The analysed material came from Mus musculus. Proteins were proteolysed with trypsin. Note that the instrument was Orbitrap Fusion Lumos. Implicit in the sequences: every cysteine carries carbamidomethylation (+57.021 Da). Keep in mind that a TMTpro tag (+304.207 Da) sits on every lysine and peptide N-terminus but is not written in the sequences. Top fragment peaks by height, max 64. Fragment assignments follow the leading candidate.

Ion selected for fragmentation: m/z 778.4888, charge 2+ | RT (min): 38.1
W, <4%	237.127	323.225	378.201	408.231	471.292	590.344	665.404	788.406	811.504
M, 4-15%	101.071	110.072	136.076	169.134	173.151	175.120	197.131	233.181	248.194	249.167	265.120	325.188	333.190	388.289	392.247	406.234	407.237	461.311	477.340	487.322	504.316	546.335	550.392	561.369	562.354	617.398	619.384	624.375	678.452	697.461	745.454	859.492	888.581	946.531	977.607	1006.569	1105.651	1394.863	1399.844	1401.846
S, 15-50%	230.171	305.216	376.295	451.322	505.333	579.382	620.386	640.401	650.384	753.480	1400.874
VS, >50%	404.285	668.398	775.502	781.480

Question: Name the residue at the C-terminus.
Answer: K, lysine.

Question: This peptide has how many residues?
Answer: 8 residues in total.

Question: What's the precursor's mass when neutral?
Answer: 1554.963 Da, i.e. (m/z − 1.00728) × 2.

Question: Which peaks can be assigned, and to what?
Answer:
101.071 → immonium Q
136.076 → immonium Y
169.134 → PV-CO internal
197.131 → PV internal
237.127 → TY-CO internal
265.120 → TY internal
305.216 → cleaved tag
325.188 → PVQ internal
376.295 → a1
378.201 → TYL internal
404.285 → b1
451.322 → y1
477.340 → a2
487.322 → b2-H2O
505.333 → b2
561.369 → y2-H2O
562.354 → y2-NH3
579.382 → y2
640.401 → a3
650.384 → b3-H2O
668.398 → b3
678.452 → y3
775.502 → y4
781.480 → b4
888.581 → y5
977.607 → b6
1105.651 → b7

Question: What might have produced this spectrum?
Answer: VTYLPVQK (0.99)
Likely also present: AQLQNFVK/2 at m/z 778.48, with b2 504.316, y2 550.392, b3 617.398, y3 697.461, b4 745.454, y4 811.504, b6 1006.569